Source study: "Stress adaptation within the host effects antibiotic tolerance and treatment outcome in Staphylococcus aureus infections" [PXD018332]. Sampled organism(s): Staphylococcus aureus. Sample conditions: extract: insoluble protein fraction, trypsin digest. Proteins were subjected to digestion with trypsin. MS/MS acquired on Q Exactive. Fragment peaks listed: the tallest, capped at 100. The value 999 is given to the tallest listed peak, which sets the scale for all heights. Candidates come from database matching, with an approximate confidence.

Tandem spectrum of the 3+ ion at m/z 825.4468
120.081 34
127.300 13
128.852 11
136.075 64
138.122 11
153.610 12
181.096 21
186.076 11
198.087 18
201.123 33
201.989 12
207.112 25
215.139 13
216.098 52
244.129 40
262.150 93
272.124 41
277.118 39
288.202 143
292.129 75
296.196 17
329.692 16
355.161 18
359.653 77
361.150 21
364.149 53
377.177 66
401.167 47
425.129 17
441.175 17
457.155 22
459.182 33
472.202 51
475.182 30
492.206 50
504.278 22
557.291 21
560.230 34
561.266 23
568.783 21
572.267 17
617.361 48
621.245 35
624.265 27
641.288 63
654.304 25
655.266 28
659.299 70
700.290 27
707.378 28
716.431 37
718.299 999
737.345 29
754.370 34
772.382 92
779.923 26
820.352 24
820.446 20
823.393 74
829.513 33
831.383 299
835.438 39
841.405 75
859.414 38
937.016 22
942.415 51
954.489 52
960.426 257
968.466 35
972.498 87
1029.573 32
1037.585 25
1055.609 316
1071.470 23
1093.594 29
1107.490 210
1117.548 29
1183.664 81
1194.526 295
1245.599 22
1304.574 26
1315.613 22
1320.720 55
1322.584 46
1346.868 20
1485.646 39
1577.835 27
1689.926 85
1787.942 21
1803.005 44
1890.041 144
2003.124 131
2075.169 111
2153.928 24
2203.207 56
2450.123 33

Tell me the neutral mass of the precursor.
With 1.00728 as the proton mass, (m/z − 1.00728) × 3 = 2473.319 Da.

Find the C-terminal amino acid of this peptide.
Arginine [R].

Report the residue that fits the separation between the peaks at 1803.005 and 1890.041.
Here the gap is 87.036, a match for serine (S) with its residue mass of 87.032.

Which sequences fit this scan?
DGVEALSLIQQHQPELVITDIR (confident)

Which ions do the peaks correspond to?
[(1055.609, "y9"), (1890.041, "y16"), (288.202, "y2"), (2003.124, "y17"), (1689.926, "y14"), (1183.664, "y10"), (2203.207, "y19"), (1320.720, "y11"), (472.202, "b5"), (617.361, "y5"), (401.167, "b4"), (1803.005, "y15"), (272.124, "b3"), (244.129, "a3"), (716.431, "y6"), (829.513, "y7"), (1093.594, "y19-17(2+)"), (779.923, "y13-18(2+)"), (1037.585, "y18(2+)"), (654.304, "b7-18"), (504.278, "y4"), (937.016, "y16-17(2+)"), (355.161, "int QPE")]

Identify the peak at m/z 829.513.
At m/z 829.513: y7, corresponding to the last 7 residues (LVITDIR), charge 1+.

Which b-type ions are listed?
b3, b4 and b5.

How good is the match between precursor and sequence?
Compared with the calculated m/z (825.4465), the error amounts to +0.4 ppm.

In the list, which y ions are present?
y2, y4, y5, y6, y7, y9, y10, y11, y14, y15, y16, y17, y18 and y19.